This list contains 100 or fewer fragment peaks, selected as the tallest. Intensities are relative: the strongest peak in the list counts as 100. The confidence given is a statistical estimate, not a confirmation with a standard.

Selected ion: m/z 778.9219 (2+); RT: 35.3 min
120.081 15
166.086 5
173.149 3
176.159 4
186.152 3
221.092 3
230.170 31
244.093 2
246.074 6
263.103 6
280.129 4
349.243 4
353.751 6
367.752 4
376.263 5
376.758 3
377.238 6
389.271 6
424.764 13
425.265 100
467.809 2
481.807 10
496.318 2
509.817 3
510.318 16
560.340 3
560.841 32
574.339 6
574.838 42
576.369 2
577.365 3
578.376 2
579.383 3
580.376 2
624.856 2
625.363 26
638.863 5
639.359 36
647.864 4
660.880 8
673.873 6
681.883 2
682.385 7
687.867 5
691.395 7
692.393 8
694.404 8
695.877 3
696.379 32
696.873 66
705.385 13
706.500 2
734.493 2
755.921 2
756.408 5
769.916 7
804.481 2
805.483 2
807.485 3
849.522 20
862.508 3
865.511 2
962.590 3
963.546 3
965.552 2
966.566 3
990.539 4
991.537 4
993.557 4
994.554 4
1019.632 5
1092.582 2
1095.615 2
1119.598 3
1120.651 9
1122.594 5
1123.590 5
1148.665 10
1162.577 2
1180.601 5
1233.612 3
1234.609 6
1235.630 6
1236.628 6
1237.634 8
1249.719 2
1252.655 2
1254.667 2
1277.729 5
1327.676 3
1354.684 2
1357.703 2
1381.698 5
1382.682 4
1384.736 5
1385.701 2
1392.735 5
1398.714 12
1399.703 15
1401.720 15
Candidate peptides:
#1 [TMT6plex]-FK[TMT6plex]DLGEENF (confidence 0.99)
Theoretical neutral mass: 1555.8288 Da; Bond coverage: 8 of 8; Protein's organism: Homo sapiens; Neutral mass: 1555.829 Da
Fragment ions: 574.838 [b6++], 639.359 [b7++], 696.379 [b8++], 230.170 [intact tag], 849.522 [b3+], 510.318 [b5++], 120.081 [imm F], 481.807 [b4++], 1148.665 [b6+], 769.916 [p-H2O++], 263.103 [y2-NH3+], 377.238 [b1+], 1180.601 [y8+], 1019.632 [b5+], 166.086 [y1+], 687.867 [b8-NH3++], 349.243 [a1+], 280.129 [y2+], 734.493 [b2+], 706.500 [a2+]

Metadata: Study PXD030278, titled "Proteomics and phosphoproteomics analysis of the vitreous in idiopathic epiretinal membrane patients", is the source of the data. Species of origin: Homo sapiens. Experimental condition: material: vitreous humor. Digestion was done with trypsin. Data were collected with HCD fragmentation on Orbitrap Exploris 480.